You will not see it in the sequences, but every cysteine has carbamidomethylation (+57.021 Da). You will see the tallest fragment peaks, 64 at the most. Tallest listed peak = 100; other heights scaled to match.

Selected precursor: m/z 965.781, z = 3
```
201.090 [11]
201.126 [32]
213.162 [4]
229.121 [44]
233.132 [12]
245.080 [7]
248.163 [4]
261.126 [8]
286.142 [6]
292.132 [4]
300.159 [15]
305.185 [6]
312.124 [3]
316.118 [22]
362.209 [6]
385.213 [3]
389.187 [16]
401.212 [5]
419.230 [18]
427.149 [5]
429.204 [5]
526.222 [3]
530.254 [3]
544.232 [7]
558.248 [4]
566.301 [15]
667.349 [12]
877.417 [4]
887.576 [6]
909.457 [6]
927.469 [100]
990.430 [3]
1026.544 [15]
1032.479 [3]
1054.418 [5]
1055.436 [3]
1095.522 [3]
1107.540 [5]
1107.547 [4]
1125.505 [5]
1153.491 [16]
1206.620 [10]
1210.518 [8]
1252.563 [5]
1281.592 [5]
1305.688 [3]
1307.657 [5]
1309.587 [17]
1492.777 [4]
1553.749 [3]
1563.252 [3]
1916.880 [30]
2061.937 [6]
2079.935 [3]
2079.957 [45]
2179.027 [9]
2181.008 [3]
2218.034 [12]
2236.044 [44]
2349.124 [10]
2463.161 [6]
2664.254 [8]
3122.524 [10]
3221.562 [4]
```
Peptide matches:
  VEAEDLGIYYCFQGSHVPYTFGGGTK (confidence 99%)
Chemical formula: C132H187N31O41S
Bonds covered: 13 of 25
Observed mass: 2894.321 Da
Residues the ladder does not order: V1-E2, L6-Q13, G14-H16, P18-Y19, T25-K26
Ions assigned:
- y2, 248.163
- y3, 305.185
- y4, 362.209
- y5, 419.230
- y6, 566.301
- y7, 667.349
- y9, 927.469
- y10, 1026.544
- y13, 1307.657
- b2, 229.121
- b3, 300.159
- b4, 429.204
- b5, 544.232
- y9-H2O, 909.457
- b5-H2O, 526.222
- a2, 201.126
- internal-EA, 201.090
- internal-PY-CO, 233.132
- internal-ED, 245.080
- internal-PY, 261.126
- internal-DLG, 286.142
- internal-AED, 316.118

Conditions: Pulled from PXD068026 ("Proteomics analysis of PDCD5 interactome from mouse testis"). The sample comes from Mus musculus. Digestion enzyme: trypsin. Tandem mass spectra were obtained on Q Exactive Plus. Where isotope peaks gave a fragment's charge, it was converted to its singly charged m/z.